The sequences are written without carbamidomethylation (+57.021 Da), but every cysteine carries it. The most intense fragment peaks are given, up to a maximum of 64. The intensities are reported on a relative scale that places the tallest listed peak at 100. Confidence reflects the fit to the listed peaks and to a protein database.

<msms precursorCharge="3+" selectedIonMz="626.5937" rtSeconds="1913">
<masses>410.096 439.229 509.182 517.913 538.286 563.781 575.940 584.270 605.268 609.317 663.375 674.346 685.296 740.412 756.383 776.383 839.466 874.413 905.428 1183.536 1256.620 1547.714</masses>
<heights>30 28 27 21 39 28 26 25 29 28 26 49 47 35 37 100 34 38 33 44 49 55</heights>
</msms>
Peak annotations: 509.182 (b4+), 538.286 (y4+), 685.296 (y11++), 776.383 (y6+), 905.428 (y7+), 1183.536 (y9+)
Leading candidate: DM[Oxidation]M[Oxidation]VDADYETHVEYK, very likely
Calculated monoisotopic mass: 1876.7495 Da; Precursor error: +5.2 ppm; Backbone bonds with an ion: 5 of 14; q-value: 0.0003

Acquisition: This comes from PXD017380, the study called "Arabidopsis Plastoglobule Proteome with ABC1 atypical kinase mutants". The material is from Arabidopsis thaliana. Protease: trypsin. Source instrument: Q Exactive.